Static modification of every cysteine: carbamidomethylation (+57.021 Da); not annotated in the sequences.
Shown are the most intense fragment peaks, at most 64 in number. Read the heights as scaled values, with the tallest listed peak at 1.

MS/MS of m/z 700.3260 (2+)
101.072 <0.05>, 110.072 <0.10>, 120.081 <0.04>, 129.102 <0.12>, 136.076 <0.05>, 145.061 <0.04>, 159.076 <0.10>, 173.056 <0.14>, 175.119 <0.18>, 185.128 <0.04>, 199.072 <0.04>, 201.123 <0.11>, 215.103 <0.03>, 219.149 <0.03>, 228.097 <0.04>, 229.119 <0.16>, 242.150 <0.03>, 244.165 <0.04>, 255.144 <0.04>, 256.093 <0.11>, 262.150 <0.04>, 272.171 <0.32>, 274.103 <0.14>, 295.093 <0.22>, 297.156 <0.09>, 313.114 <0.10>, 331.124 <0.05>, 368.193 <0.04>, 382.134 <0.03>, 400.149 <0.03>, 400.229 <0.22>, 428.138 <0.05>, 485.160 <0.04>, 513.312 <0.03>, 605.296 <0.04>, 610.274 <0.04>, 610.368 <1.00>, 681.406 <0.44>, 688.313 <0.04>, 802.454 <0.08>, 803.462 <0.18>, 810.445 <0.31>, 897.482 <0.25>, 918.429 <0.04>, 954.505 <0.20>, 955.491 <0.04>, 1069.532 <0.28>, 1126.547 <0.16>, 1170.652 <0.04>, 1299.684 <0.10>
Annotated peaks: {"175.119": "y1", "272.171": "y2", "400.229": "y4", "513.312": "y5", "610.368": "y6", "681.406": "y7", "810.445": "y8", "897.482": "y9", "954.505": "y10", "1069.532": "y11", "1126.547": "y12", "173.056": "b2", "274.103": "b3", "331.124": "b4", "255.144": "y2-NH3", "605.296": "y13-H2O²⁺", "256.093": "b3-H2O", "313.114": "b4-H2O", "428.138": "b5-H2O", "485.160": "b6-H2O", "145.061": "a2", "159.076": "int(TG)", "242.150": "int(LGA)"}
Ranking:
1. GDTGDGSEAPLGAPR: almost certain
Elemental formula: C56H90N18O24; Precursor mass error: -0.1 ppm; Share of listed intensity explained: 70%; Bonds covered: 12 of 14; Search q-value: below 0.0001; Protein match: RNA methyltransferase (BHS09_07200, A0AAE6KW81); Residues: 386-400; Species: Myxococcus xanthus; Residues whose order the peaks leave open: G1-D2, G12-A13

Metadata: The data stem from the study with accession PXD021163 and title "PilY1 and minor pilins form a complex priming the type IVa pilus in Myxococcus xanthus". Sample origin: Myxococcus xanthus DK 1622. Proteins were subjected to digestion with trypsin. The peptides were measured on Q Exactive.